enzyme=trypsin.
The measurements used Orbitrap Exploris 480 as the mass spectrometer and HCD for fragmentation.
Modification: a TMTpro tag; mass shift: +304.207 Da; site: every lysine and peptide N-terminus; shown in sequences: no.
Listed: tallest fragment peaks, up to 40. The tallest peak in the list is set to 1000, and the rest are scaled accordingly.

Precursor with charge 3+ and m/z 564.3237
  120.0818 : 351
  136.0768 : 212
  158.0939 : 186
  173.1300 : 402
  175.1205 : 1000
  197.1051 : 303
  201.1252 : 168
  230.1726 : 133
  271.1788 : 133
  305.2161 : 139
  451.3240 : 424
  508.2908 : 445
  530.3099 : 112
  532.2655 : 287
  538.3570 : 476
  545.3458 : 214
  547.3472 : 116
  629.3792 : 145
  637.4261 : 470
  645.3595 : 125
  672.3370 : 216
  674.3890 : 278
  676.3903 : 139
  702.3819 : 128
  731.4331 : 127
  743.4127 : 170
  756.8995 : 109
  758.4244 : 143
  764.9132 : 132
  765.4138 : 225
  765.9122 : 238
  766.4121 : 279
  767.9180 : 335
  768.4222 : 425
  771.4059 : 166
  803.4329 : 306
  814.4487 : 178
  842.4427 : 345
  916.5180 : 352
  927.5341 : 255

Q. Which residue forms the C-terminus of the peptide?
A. Arginine [R].

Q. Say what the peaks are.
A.
- 158.0939: y1-NH3+
- 175.1205: y1+
- 271.1788: y2-NH3+
- 305.2161: tag ion
- 508.2908: y8++
- 530.3099: y4+
- 547.3472: b2+
- 629.3792: y5+
- 645.3595: b8++
- 676.3903: b3+
- 702.3819: b9++
- 758.4244: y6+
- 916.5180: b5-NH3+

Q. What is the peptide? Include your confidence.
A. LEETREVQNLR, 0.99

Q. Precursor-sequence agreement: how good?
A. Referenced to the computed m/z of 564.3184, the error is +9.4 ppm.

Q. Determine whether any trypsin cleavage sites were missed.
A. 1 missed, following R5.

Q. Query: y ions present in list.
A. y1, y4, y5, y6 and y8.

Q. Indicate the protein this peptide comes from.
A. Splicing factor C9orf78 homolog (Q3TQI7), residues 31 to 41.